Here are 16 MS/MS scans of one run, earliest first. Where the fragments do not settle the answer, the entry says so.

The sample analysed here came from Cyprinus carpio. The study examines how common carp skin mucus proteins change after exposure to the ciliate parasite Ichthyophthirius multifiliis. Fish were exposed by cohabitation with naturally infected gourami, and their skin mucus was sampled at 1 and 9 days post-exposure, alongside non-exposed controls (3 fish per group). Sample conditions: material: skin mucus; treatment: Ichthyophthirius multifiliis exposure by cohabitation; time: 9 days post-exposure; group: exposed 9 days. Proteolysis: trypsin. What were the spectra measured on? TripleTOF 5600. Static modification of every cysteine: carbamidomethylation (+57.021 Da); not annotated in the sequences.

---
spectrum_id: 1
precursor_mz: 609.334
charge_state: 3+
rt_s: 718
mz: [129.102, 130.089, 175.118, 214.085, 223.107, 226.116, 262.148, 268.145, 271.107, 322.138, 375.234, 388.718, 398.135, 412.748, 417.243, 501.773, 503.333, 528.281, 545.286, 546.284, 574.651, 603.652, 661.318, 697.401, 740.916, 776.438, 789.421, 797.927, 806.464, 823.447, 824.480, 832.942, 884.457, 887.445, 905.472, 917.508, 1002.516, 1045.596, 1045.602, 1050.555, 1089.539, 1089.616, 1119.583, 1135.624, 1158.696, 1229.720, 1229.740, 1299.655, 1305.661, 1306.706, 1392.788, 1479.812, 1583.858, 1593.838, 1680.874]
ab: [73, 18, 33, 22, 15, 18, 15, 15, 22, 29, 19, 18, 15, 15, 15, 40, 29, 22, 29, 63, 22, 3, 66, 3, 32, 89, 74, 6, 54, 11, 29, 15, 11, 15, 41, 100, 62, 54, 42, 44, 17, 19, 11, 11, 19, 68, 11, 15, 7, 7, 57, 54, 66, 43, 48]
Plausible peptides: {"NKQRPISPESGEKLSR": 0.99}
Formula: C76H132N26O26
Bond coverage: 9 of 15
Species: Cyprinus carpio
Observed mass: 1824.980 Da
Residues the ladder does not order: N1-K2, Q3-I6, S10-E12
Ion assignments: [(175.118, "y1"), (262.148, "y2"), (375.234, "y3"), (503.333, "y4"), (776.438, "y7"), (388.718, "y7^2+"), (905.472, "y8"), (1002.516, "y9"), (501.773, "y9^2+"), (1089.539, "y10"), (545.286, "y10^2+"), (1583.858, "y14"), (824.480, "b7"), (412.748, "b7^2+"), (1050.555, "b9"), (887.445, "y8-H2O"), (226.116, "b2-NH3"), (806.464, "b7-H2O"), (1119.583, "b10-H2O"), (1305.661, "b12-H2O"), (603.652, "precursor-NH3^3+")]

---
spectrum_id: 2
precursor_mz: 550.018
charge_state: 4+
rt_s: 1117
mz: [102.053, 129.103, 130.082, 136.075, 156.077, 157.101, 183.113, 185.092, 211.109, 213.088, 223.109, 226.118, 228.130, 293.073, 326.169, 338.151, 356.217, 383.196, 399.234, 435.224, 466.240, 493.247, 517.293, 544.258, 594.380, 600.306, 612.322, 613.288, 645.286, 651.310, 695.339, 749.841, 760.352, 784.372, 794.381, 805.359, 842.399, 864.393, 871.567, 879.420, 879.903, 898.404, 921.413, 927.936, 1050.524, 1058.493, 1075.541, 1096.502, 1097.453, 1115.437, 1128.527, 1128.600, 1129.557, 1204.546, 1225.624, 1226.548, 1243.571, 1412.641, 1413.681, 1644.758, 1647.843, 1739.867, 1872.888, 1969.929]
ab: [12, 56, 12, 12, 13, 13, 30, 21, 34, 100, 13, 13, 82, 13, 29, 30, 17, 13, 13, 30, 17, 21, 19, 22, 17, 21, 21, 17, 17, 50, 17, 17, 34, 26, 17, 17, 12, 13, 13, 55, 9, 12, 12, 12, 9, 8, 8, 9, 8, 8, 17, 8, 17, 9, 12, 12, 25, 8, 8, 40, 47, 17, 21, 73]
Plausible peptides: {"LNPDIGTDKDSENWKEAHK": 0.90}
Formula: C94H145N27O34
Bond coverage: 8 of 18
Observed mass: 2196.043 Da
Residues the ladder does not order: T7-K9, S11-K19
Ion assignments: [(1128.527, "y9"), (1243.571, "y10"), (794.381, "y13^2+"), (1644.758, "y14"), (879.420, "y15^2+"), (1872.888, "y16"), (1969.929, "y17"), (695.339, "y18^3+"), (129.103, "y1-H2O"), (466.240, "y4-H2O"), (1226.548, "y10-NH3"), (613.288, "y10-H2O^2+"), (1739.867, "y15-H2O"), (927.936, "y16-H2O^2+"), (211.109, "b2-NH3"), (326.169, "PDI internal"), (383.196, "PDIG internal")]

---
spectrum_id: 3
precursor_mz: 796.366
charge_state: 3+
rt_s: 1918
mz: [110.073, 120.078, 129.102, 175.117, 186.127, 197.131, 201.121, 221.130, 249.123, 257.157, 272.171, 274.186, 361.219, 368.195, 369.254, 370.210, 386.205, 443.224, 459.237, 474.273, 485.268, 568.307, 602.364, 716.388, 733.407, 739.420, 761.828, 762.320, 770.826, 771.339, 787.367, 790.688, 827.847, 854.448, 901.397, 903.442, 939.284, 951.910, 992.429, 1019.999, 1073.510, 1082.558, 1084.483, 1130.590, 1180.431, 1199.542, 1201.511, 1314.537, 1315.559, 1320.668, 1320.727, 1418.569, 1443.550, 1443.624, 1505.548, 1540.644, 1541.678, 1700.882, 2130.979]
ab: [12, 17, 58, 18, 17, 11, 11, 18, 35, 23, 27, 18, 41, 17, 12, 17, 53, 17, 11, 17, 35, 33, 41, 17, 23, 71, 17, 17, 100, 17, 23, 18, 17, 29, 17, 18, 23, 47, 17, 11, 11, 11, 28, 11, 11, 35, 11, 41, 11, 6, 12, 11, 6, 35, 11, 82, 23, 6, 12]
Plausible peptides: {"AGKEVTFNPEDDDDDHQLSVR": 0.99}
Formula: C99H151N29O40
Bond coverage: 16 of 20
Observed mass: 2386.076 Da
Residues the ladder does not order: A1-K3, Q17-L18
Ion assignments: [(175.117, "y1"), (274.186, "y2"), (361.219, "y3"), (602.364, "y5"), (739.420, "y6"), (370.210, "y6^2+"), (854.448, "y7"), (1084.483, "y9"), (1199.542, "y10"), (1314.537, "y11"), (1443.624, "y12"), (1540.644, "y13"), (770.826, "y13^2+"), (827.847, "y14^2+"), (901.397, "y15^2+"), (951.910, "y16^2+"), (257.157, "b3"), (386.205, "b4"), (485.268, "b5"), (1073.510, "b10"), (761.828, "y13-H2O^2+"), (762.320, "y13-NH3^2+"), (992.429, "y17-H2O^2+"), (120.078, "b3-H2O^2+"), (368.195, "b4-H2O"), (568.307, "b6-H2O"), (790.688, "precursor-NH3^3+"), (201.121, "VT internal"), (221.130, "TF-CO internal"), (249.123, "TF internal"), (110.073, "imm(H)")]

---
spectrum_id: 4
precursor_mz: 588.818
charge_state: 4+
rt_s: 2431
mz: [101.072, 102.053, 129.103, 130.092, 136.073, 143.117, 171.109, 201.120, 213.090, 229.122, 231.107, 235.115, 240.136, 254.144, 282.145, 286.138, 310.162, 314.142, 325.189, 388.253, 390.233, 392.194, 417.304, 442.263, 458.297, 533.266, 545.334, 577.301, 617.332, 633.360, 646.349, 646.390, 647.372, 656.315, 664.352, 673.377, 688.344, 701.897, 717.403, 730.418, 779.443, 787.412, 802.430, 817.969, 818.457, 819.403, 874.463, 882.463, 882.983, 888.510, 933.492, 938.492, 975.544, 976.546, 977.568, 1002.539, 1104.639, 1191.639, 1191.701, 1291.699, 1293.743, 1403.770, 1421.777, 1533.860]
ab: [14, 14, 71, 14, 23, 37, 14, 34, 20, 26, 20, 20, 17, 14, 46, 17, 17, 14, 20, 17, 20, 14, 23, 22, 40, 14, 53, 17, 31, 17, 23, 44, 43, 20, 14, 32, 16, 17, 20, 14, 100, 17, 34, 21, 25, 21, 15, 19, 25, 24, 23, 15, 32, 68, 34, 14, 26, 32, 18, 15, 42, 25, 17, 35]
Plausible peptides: {"SDPKEVYLAEKDVVPHSPTLK": 0.90}
Formula: C106H170N26O34
Bond coverage: 7 of 20
Observed mass: 2351.243 Da
Residues the ladder does not order: S1-D2, P3-V6, L8-D12, P15-H16, P18-K21
Ion assignments: [(458.297, "y4"), (545.334, "y5"), (779.443, "y7"), (977.568, "y9"), (1533.860, "y14"), (717.403, "y19^3+"), (656.315, "b6"), (819.403, "b7"), (688.344, "b12^2+"), (787.412, "b14^2+"), (129.103, "y1-H2O"), (1403.770, "y13-NH3"), (701.897, "y13-H2O^2+"), (617.332, "PKEVY internal"), (730.418, "PKEVYL internal"), (136.073, "imm(Y)")]

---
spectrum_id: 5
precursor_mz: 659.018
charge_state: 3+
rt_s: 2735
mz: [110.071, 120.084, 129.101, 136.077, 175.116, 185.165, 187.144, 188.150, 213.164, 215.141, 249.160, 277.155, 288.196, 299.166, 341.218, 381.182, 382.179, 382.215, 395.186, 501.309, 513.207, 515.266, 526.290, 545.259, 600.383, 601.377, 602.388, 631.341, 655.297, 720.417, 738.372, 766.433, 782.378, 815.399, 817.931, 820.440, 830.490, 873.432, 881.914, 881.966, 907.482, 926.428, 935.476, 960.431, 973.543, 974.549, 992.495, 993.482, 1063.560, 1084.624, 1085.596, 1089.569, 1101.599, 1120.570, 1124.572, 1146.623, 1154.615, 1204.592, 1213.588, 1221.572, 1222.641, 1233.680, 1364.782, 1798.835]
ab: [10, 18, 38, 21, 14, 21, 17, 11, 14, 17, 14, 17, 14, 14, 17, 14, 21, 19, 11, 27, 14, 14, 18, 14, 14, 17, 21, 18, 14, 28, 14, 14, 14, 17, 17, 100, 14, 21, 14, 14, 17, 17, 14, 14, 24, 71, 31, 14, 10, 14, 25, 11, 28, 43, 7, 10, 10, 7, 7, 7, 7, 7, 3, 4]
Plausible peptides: {"LVQAAQMLKGDPYSVQAR": 0.90}
Formula: C86H143N25O26S
Bond coverage: 8 of 17
Observed mass: 1974.032 Da
Residues the ladder does not order: L1-V2, A4-M7, P12-A17
Ion assignments: [(175.116, "y1"), (820.440, "y7"), (935.476, "y8"), (992.495, "y9"), (1120.570, "y10"), (1233.680, "y11"), (817.931, "y15^2+"), (881.966, "y16^2+"), (213.164, "b2"), (341.218, "b3"), (738.372, "y13-NH3^2+"), (873.432, "y16-NH3^2+"), (185.165, "a2"), (136.077, "imm(Y)")]

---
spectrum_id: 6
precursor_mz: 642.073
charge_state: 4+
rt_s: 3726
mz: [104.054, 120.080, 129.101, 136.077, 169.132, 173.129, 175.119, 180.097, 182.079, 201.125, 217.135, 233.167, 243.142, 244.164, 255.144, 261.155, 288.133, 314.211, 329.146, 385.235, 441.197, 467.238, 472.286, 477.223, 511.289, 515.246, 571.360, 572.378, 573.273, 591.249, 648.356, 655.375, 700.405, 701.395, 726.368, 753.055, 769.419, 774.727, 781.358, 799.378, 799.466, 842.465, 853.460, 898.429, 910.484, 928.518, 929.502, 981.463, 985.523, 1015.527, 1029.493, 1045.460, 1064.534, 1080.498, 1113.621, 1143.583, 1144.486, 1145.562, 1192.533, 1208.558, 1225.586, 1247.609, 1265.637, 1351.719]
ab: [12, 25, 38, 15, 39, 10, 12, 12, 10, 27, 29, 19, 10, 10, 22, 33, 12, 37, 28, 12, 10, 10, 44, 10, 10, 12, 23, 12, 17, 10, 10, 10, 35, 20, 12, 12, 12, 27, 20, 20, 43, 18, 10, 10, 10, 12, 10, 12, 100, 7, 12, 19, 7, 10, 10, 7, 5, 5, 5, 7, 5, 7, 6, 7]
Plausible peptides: {"LMEWTRPEVM(+15.99)YKGEVEVSLPR": 0.45, "LM(+15.99)EWTRPEVMYKGEVEVSLPR": 0.40}
Observed mass: 2564.263 Da
Ion assignments (top candidate): [(175.119, "y1"), (472.286, "y4"), (571.360, "y5"), (700.405, "y6"), (799.466, "y7"), (928.518, "y8"), (985.523, "y9"), (1113.621, "y10"), (255.144, "y2-NH3"), (910.484, "y8-H2O"), (799.378, "b6-H2O"), (217.135, "a2"), (104.054, "imm(M)"), (136.077, "imm(Y)")]

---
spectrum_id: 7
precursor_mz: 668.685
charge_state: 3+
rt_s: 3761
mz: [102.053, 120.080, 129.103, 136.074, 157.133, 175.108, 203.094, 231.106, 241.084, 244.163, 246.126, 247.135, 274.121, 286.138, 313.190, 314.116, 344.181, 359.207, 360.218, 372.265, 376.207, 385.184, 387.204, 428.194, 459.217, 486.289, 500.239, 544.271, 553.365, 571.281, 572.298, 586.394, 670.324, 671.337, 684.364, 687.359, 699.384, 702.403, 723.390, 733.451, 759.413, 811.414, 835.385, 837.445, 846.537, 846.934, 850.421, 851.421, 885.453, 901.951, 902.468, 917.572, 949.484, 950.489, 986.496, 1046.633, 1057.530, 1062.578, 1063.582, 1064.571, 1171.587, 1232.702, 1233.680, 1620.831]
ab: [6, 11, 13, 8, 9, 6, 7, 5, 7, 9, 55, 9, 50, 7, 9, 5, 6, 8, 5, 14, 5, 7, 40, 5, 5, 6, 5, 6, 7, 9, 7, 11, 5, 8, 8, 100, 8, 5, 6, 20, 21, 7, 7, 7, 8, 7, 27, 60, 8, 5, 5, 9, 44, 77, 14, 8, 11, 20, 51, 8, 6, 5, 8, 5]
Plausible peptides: {"ALQAMEQGEEALFTIKPK": 0.90}
Formula: C89H146N22O28S
Bond coverage: 10 of 17
Observed mass: 2003.033 Da
Residues the ladder does not order: A1-Q3, M5-Q7, G8-E9, T14-I15, P17-K18
Ion assignments: [(244.163, "y2"), (372.265, "y3"), (586.394, "y5"), (733.451, "y6"), (846.537, "y7"), (917.572, "y8"), (1046.633, "y9"), (1232.702, "y11"), (1620.831, "y14"), (313.190, "b3"), (129.103, "y1-H2O"), (837.445, "y15-H2O^2+"), (901.951, "y16-NH3^2+"), (157.133, "a2"), (120.080, "imm(F)")]
Probably mixed in: CLIVYPWTQR (2+), giving b2 274.121, b3 387.204, y5 687.359, y6 850.421, y7 949.484, y8 1062.578

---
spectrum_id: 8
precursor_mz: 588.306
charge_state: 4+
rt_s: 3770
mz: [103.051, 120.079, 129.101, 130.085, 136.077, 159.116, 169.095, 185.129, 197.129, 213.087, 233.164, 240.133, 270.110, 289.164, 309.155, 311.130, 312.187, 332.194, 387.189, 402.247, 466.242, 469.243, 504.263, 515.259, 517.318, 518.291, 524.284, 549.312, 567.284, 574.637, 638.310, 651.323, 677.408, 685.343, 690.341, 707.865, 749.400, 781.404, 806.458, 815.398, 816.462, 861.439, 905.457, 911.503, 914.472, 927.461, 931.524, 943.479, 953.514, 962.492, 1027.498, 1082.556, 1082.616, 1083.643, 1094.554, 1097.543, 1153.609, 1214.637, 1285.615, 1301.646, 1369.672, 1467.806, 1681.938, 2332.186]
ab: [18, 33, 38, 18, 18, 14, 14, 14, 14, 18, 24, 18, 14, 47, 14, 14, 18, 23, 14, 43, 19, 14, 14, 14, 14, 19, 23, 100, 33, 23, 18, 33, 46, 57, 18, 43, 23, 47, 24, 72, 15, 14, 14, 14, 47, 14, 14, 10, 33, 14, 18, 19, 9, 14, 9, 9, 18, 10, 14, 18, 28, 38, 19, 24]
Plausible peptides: {"QAGPASVELKSEAEFEKFIGGR": 0.90}
Formula: C104H164N28O34
Bond coverage: 10 of 21
Observed mass: 2349.195 Da
Residues the ladder does not order: Q1-L9, S11-E12, G20-R22
Ion assignments: [(289.164, "y3"), (402.247, "y4"), (549.312, "y5"), (677.408, "y6"), (806.458, "y7"), (953.514, "y8"), (1082.556, "y9"), (1153.609, "y10"), (1369.672, "y12"), (685.343, "y12^2+"), (749.400, "y13^2+"), (861.439, "y15-H2O^2+"), (690.341, "b14-H2O^2+"), (387.189, "ASVE internal"), (120.079, "imm(F)")]

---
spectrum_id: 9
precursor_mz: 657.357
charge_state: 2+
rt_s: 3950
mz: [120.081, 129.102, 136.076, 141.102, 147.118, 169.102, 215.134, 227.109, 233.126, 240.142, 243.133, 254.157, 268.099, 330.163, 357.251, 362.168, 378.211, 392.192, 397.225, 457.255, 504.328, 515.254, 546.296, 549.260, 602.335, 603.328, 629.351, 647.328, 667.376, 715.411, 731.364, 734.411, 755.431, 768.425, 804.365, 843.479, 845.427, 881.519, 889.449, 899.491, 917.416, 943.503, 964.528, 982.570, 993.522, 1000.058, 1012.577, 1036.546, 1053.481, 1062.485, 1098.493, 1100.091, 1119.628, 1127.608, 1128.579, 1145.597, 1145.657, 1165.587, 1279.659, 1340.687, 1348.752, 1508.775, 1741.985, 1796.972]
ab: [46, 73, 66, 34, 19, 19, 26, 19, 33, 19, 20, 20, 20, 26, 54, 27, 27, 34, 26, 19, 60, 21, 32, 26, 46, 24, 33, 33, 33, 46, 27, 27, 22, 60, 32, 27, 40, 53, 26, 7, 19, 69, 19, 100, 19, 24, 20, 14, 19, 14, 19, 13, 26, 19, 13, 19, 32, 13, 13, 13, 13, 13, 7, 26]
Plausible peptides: {"APYTLTYFPIK": 0.99}
Formula: C66H96N12O16
Bond coverage: 6 of 10
Species: Cyprinus carpio
Observed mass: 1312.699 Da
Residues the ladder does not order: A1-Y3, P9-K11
Ion assignments: [(357.251, "y3"), (504.328, "y4"), (667.376, "y5"), (768.425, "y6"), (881.519, "y7"), (982.570, "y8"), (546.296, "b5"), (647.328, "b6"), (129.102, "y1-H2O"), (1127.608, "y9-H2O"), (1128.579, "y9-NH3"), (141.102, "a2"), (120.081, "imm(F)"), (136.076, "imm(Y)")]

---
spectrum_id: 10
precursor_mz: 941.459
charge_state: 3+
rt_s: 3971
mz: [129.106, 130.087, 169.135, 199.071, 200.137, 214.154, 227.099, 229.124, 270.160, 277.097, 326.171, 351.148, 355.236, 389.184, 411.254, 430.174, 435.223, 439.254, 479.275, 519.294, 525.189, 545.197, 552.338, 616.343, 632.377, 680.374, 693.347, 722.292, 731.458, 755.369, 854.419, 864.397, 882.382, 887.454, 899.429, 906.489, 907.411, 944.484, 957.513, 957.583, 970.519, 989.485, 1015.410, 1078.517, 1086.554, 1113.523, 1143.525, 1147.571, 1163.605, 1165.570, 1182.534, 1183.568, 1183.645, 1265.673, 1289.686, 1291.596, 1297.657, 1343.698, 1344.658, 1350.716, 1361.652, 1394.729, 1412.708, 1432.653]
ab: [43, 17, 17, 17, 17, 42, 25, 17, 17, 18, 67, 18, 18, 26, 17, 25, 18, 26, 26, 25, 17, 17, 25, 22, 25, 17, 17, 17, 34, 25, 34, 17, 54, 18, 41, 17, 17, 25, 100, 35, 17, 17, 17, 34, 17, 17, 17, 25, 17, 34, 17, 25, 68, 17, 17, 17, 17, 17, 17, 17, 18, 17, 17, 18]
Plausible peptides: {"QIIDYHEPVSNNDNPEPEVILQMK": 0.90}
Formula: C123H192N32O42S
Bond coverage: 9 of 23
Observed mass: 2821.355 Da
Residues the ladder does not order: Q1-I3, D4-E7, P8-N12, P15-E16, P17-E18, L21-K24
Ion assignments: [(519.294, "y4"), (632.377, "y5"), (731.458, "y6"), (479.275, "y8^2+"), (1183.645, "y10"), (1297.657, "y11"), (1412.708, "y12"), (355.236, "b3"), (899.429, "b7"), (130.087, "y1-NH3"), (389.184, "y3-NH3"), (755.369, "y13-NH3^2+"), (882.382, "b7-NH3"), (1078.517, "b9-NH3"), (1165.570, "b10-NH3"), (1143.525, "b20-H2O^2+"), (214.154, "a2"), (326.171, "EPV internal"), (430.174, "YHE internal"), (439.254, "PEVI internal"), (545.197, "DYHE internal"), (552.338, "PEVIL internal")]

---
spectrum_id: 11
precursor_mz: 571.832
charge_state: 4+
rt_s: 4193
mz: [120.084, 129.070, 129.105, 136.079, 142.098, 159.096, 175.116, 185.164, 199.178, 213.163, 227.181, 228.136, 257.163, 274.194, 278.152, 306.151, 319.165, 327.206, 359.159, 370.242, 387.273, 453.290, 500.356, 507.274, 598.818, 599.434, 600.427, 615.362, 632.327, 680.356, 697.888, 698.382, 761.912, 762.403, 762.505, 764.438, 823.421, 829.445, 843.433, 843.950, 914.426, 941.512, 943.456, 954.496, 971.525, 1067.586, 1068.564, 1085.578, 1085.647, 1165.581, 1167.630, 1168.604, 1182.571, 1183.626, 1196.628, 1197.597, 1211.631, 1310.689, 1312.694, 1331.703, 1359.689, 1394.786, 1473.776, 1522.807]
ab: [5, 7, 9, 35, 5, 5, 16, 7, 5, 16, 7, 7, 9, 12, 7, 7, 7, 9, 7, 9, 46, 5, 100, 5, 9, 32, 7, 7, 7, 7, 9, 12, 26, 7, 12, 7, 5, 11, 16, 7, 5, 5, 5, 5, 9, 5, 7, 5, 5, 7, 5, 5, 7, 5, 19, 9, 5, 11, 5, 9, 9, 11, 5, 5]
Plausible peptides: {"VINPKLDRETIDQYVLLVR": 0.90}
Formula: C103H174N28O30
Bond coverage: 8 of 18
Observed mass: 2283.299 Da
Residues the ladder does not order: V1-I2, P4-D12, L17-V18
Ion assignments: [(175.116, "y1"), (387.273, "y3"), (500.356, "y4"), (599.434, "y5"), (213.163, "b2"), (327.206, "b3"), (1394.786, "b12"), (697.888, "b12^2+"), (1522.807, "b13"), (761.912, "b13^2+"), (843.433, "b14^2+"), (257.163, "y2-NH3"), (370.242, "y3-NH3"), (1331.703, "y11-NH3"), (185.164, "a2"), (228.136, "IN internal")]

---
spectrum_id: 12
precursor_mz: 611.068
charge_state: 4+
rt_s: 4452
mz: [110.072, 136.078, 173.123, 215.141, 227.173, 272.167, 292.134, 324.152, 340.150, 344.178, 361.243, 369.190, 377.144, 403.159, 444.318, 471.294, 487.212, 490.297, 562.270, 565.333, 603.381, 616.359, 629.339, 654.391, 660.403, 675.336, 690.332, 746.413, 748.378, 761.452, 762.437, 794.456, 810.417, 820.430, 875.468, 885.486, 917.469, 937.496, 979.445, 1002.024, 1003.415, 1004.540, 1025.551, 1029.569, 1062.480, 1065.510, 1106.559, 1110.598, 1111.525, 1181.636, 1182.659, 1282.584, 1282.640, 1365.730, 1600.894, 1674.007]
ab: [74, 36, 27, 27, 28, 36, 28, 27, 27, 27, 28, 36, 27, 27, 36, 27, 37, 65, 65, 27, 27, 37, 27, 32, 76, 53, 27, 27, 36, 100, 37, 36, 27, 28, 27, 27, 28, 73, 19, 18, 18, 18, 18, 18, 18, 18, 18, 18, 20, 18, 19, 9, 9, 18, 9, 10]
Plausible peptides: {"KNDFGIVYWHAYSVTGLETIK": 0.90}
Formula: C115H169N27O32
Bond coverage: 10 of 20
Observed mass: 2440.243 Da
Residues the ladder does not order: K1-G5, V7-Y8, W9-H10, Y12-V14, T19-K21
Ion assignments: [(361.243, "y3"), (490.297, "y4"), (603.381, "y5"), (660.403, "y6"), (761.452, "y7"), (1110.598, "y10"), (1181.636, "y11"), (562.270, "b5"), (675.336, "b6"), (937.496, "b8"), (875.468, "y15-NH3^2+"), (1106.559, "b9-NH3"), (272.167, "TGL internal"), (487.212, "YWH internal"), (110.072, "imm(H)"), (136.078, "imm(Y)")]

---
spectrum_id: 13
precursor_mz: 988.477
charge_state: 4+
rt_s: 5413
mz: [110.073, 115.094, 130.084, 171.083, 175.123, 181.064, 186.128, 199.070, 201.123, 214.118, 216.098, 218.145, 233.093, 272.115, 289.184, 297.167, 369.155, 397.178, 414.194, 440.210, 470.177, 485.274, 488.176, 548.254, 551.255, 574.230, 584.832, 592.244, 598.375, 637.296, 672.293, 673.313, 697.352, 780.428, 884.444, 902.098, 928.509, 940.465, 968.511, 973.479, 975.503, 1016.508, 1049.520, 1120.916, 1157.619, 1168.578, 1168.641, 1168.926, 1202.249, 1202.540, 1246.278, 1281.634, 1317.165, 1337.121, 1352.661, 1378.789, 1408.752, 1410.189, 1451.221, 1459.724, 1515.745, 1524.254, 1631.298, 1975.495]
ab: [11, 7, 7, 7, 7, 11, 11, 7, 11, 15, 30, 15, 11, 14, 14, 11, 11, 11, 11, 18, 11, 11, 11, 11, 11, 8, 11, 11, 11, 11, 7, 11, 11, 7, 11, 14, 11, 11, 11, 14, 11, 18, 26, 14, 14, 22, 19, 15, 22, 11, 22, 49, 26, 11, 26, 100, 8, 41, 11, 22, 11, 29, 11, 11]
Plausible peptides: {"SQMTGSVNVEVDAAPQEDLNRVMSEIREQYEGVAAK": 0.90}
Formula: C164H268N48O61S2
Bond coverage: 12 of 35
Observed mass: 3949.879 Da
Residues the ladder does not order: S1-Q2, G5-S6, V7-N8, P15-V33, A34-K36
Ion assignments: [(289.184, "y3"), (1281.634, "y22^2+"), (1317.165, "y23^2+"), (1352.661, "y24^2+"), (1410.189, "y25^2+"), (940.465, "y25^3+"), (1459.724, "y26^2+"), (973.479, "y26^3+"), (1524.254, "y27^2+"), (1016.508, "y27^3+"), (1049.520, "y28^3+"), (1168.578, "y32^3+"), (1202.249, "y33^3+"), (216.098, "b2"), (592.244, "b6"), (201.123, "y2-NH3"), (1451.221, "y26-NH3^2+"), (1515.745, "y27-NH3^2+"), (199.070, "b2-NH3"), (488.176, "b5-NH3"), (574.230, "b6-H2O"), (214.118, "VN internal")]

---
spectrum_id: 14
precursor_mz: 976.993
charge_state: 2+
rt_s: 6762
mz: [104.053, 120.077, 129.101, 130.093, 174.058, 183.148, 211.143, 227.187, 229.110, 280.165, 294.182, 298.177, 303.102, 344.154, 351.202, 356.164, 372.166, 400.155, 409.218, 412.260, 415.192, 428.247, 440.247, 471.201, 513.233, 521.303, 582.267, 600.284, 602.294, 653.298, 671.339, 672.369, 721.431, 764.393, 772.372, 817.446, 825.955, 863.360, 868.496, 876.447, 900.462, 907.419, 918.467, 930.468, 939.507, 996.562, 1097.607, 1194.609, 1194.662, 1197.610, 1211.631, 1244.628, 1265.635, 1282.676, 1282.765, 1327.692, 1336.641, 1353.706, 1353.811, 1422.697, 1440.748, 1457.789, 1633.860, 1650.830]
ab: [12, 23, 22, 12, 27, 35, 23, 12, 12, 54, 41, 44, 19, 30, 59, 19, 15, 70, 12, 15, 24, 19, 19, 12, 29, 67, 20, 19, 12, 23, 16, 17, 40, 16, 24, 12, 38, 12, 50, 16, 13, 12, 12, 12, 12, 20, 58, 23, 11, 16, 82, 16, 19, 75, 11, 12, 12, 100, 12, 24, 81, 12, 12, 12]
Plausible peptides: {"(+42.01)-MEPLSAANTQFSLNLFK": 0.99}
Formula: C88H137N21O27S
Bond coverage: 13 of 16
Observed mass: 1951.971 Da
Residues the ladder does not order: S12-L13, N14-L15, F16-K17
Ion assignments: [(294.182, "y2"), (521.303, "y4"), (721.431, "y6"), (868.496, "y7"), (996.562, "y8"), (1097.607, "y9"), (1211.631, "y10"), (1282.676, "y11"), (1353.706, "y12"), (1440.748, "y13"), (825.955, "y15^2+"), (174.058, "b1"), (303.102, "b2"), (400.155, "b3"), (513.233, "b4"), (129.101, "y1-H2O"), (1194.609, "y10-NH3"), (1265.635, "y11-NH3"), (1633.860, "y15-NH3"), (817.446, "y15-NH3^2+"), (582.267, "b5-H2O"), (653.298, "b6-H2O"), (372.166, "a3"), (183.148, "PL-CO internal"), (211.143, "PL internal"), (280.165, "PLS-H2O internal"), (298.177, "PLS internal"), (415.192, "ANTQ internal"), (104.053, "imm(M)")]

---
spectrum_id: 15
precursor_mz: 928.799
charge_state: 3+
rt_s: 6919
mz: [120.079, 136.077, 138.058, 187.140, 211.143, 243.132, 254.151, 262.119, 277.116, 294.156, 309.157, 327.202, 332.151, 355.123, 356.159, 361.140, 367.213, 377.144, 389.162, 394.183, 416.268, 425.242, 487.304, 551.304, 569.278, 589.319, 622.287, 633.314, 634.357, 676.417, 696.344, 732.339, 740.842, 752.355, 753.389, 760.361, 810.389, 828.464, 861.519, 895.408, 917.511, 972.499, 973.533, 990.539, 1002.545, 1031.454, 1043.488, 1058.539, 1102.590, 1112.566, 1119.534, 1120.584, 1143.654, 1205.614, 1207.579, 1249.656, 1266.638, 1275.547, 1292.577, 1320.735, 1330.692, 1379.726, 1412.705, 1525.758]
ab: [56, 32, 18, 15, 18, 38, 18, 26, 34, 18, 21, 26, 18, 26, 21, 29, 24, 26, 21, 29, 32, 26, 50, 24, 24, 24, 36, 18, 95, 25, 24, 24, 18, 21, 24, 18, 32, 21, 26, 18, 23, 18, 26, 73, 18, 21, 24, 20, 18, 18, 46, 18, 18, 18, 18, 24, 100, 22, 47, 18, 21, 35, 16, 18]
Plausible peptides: {"FNDQINSLSSGELIFEENLFAQLR": 0.90}
Formula: C124H190N32O41
Bond coverage: 10 of 23
Observed mass: 2783.375 Da
Residues the ladder does not order: F1-N2, Q4-N6, S7-E12, F15-E16, E17-L19, Q22-R24
Ion assignments: [(416.268, "y3"), (487.304, "y4"), (634.357, "y5"), (990.539, "y8"), (1266.638, "y10"), (1379.726, "y11"), (262.119, "b2"), (377.144, "b3"), (732.339, "b6"), (1292.577, "b12"), (1275.547, "b12-NH3"), (120.079, "imm(F)")]

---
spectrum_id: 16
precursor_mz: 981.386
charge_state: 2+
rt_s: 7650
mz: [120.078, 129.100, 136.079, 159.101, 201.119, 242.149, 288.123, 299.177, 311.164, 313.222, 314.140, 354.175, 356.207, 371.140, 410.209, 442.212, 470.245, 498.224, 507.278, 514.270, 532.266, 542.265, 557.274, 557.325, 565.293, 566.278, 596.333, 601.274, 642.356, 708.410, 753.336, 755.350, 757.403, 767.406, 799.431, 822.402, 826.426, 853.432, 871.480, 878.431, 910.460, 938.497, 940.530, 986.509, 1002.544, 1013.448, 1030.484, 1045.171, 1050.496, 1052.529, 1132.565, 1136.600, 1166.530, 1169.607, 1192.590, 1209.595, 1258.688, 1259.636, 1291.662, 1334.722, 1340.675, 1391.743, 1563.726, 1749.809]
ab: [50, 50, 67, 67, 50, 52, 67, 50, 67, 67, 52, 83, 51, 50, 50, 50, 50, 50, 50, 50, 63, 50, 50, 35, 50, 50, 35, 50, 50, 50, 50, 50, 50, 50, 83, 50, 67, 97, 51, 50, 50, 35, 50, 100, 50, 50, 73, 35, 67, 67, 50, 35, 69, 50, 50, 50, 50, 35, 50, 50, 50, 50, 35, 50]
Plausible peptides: {"ENYHCMNEESFGESTK": 0.60, "anything else": 0.40}
Observed mass: 1960.757 Da
Ion assignments: [(755.350, "y7"), (1013.448, "y9"), (498.224, "y9-H2O^2+"), (120.078, "imm(F)")]